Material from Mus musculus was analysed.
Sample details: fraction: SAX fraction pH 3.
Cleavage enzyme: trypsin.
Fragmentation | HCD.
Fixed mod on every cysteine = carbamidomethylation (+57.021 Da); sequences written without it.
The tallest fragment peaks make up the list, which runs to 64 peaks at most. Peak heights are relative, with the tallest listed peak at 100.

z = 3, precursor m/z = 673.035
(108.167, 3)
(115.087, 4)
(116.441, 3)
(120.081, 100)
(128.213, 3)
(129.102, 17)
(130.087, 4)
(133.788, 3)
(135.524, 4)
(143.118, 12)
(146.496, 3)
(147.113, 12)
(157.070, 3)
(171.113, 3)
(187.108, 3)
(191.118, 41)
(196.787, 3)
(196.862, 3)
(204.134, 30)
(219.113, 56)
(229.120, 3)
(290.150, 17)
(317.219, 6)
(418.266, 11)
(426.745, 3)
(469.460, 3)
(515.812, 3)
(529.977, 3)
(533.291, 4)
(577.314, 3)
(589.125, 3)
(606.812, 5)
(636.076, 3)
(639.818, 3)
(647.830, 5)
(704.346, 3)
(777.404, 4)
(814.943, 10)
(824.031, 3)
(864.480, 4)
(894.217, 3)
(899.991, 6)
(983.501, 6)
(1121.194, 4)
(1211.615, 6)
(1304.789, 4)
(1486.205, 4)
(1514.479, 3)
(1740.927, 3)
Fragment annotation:
y1 +K	147.113
y2 +G	204.134
y3 +L	317.219
y4 +T	418.266
y5 +D	533.291
y15++	814.943
y16++ +V	864.480
y17++ +A	899.991
b2 +FA	219.113
b3 +A	290.150
y1-H2O	129.102
y1-NH3	130.087
y2-NH3	187.108
b11-H2O++	577.314
a2	191.118
AV-CO internal	143.118
AV internal	171.113
LD internal	229.120
immonium F	120.081
Proposed peptide: FAAVGFHRALTAELDTLGK 90%
Modified residues: none | Intensity explained: 77% | Backbone bonds with an ion: 8 of 18 | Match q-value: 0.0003 | Source protein: 17-beta-hydroxysteroid dehydrogenase 13 (Hsd17b13, Q8VCR2) | Taxon: Mus musculus | Observed mass: 2016.083 Da | Residues the ladder does not order: F1-A2, G5-L14